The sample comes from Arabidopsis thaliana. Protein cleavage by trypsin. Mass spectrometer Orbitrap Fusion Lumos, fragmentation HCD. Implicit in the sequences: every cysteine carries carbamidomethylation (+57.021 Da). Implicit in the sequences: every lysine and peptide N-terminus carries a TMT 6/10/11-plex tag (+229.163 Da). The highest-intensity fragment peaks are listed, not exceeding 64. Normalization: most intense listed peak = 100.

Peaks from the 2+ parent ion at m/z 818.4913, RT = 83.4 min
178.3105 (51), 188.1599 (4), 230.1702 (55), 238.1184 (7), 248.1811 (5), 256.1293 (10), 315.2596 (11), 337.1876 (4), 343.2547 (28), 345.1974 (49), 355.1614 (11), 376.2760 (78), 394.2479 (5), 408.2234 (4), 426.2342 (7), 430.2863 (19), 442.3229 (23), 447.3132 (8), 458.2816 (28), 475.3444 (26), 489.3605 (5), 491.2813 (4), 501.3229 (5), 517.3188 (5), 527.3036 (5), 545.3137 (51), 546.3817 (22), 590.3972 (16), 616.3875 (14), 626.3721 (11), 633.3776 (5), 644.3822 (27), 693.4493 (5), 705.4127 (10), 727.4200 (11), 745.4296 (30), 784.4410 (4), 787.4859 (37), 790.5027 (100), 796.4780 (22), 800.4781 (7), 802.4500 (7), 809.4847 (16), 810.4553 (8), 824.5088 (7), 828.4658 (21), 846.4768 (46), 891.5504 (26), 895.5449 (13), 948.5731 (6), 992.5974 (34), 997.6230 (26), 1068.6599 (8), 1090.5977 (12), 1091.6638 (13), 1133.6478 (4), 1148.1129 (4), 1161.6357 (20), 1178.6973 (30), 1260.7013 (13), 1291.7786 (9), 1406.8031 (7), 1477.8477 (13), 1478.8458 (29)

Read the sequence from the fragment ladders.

From precursor m/z 818.4913 and charge 2+, the neutral mass comes to 1634.968 Da.

y series | from C-terminus | start H2O + H+ (19.018):
y1 376.2760: +357.2582 = K(+229.16)
y2 475.3444: +99.0684 = V
y3 546.3817: +71.0373 = A
y4 693.4493: +147.0676 = F
y5 790.5027: +97.0534 = P
y6 891.5504: +101.0477 = T
y7 992.5974: +101.0470 = T
y8 1091.6638: +99.0664 = V
y9 1178.6973: +87.0335 = S
y10 1291.7786: +113.0813 = L/I
Remaining mass between the last y ion and MH+: 344.20 = D with the terminal +229.16

b ladder from the N-terminus, baseline proton = 1.007:
b1 345.1974: +344.1901 = D with the terminal +229.16
b2 458.2816: +113.0842 = L/I
b3 545.3137: +87.0321 = S
b4 644.3822: +99.0685 = V
b5 745.4296: +101.0474 = T
b6 846.4768: +101.0472 = T
b8 1090.5977: +244.1209 = a gap, perhaps F + P, or L/I + M
b9 1161.6357: +71.0380 = A
b10 1260.7013: +99.0656 = V
Remaining mass between the last b ion and MH+ - H2O: 357.26 = K(+229.16)

With a calculated mass of 1634.965 Da, DISVTTPFAVK is the matched peptide. The mass differences alone cannot distinguish L from I.

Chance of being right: 0.99
Ions assigned: 376.28 (y1) | 475.34 (y2) | 546.38 (y3) | 693.45 (y4) | 790.50 (y5) | 891.55 (y6) | 992.60 (y7) | 1091.66 (y8) | 1178.70 (y9) | 1291.78 (y10) | 345.20 (b1) | 458.28 (b2) | 545.31 (b3) | 644.38 (b4) | 745.43 (b5) | 846.48 (b6) | 1090.60 (b8) | 1161.64 (b9) | 1260.70 (b10) | 527.30 (b3-H2O) | 626.37 (b4-H2O) | 727.42 (b5-H2O) | 828.47 (b6-H2O) | 430.29 (a2) | 517.32 (a3) | 616.39 (a4) | 1133.65 (a9) | 809.48 (prec-H2O++) | 230.17 (cleaved tag)